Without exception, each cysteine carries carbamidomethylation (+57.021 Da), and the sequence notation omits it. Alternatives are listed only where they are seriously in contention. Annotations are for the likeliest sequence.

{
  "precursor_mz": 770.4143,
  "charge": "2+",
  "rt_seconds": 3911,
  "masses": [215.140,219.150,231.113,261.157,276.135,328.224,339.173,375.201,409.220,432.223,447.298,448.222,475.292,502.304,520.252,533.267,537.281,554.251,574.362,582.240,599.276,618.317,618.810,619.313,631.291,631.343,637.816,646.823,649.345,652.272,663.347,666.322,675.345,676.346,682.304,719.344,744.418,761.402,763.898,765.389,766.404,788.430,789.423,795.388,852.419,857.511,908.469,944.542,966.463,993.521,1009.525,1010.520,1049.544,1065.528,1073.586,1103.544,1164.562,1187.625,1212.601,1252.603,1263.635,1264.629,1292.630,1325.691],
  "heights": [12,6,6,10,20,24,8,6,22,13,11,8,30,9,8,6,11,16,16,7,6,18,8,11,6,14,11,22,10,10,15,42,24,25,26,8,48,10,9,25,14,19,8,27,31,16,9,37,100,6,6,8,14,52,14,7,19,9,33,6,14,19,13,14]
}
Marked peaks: y3 = 409.220; y4 = 537.281; y5 = 666.322; y6 = 765.389; y7 = 852.419; y8 = 966.463; y9 = 1065.528; y9^2+ = 533.267; y10 = 1212.601; y11 = 1325.691; y11^2+ = 663.347; b2 = 215.140; b3 = 328.224; b4 = 475.292; b5 = 574.362; y4-NH3 = 520.252; a4 = 447.298; precursor-H2O^2+ = 761.402; int(FVNS) = 448.222
Match: TILFVNSVEQAYR (almost certain)
Modified residues: none | Chemical formula: C70H110N18O21 | Calculated mass: 1538.8093 Da | Intensity explained: 43% | Backbone bonds with an ion: 9 of 12 | Observed mass: 1538.814 Da

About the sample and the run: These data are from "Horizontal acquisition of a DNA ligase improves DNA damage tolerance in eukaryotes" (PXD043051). This one is from Adineta vaga. Enzymatic digestion was performed using trypsin. Acquisition instrument: timsTOF Pro.